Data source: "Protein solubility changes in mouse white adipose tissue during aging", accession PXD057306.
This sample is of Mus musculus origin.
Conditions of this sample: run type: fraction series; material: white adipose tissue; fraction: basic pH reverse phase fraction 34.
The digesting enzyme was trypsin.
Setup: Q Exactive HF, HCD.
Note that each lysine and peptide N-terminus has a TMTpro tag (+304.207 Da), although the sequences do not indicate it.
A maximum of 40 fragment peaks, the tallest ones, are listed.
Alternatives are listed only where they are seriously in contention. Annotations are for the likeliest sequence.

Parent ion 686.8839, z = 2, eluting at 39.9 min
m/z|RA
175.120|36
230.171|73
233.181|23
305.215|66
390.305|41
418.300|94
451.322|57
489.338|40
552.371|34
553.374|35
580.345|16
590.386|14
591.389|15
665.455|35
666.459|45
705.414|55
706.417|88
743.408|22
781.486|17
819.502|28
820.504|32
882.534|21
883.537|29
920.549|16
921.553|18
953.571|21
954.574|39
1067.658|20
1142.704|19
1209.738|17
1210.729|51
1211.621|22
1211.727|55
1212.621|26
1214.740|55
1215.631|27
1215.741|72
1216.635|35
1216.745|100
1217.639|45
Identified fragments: y1 (175.120); b2 (580.345); b3 (743.408); intact tag (305.215)
Best candidate: QFYINVER
Confidence: 90%
Other candidates: none found
Modifications: only the fixed ones
Elemental formula: C57[13C]7H98N14[15N]2O17
Calculated monoisotopic mass: 1371.7471 Da
Precursor error: +4.4 ppm
Cleavages seen: 3 of 7
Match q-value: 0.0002
Measured neutral mass: 1371.753 Da
Order taken from the database: Q1-F2, I4-E7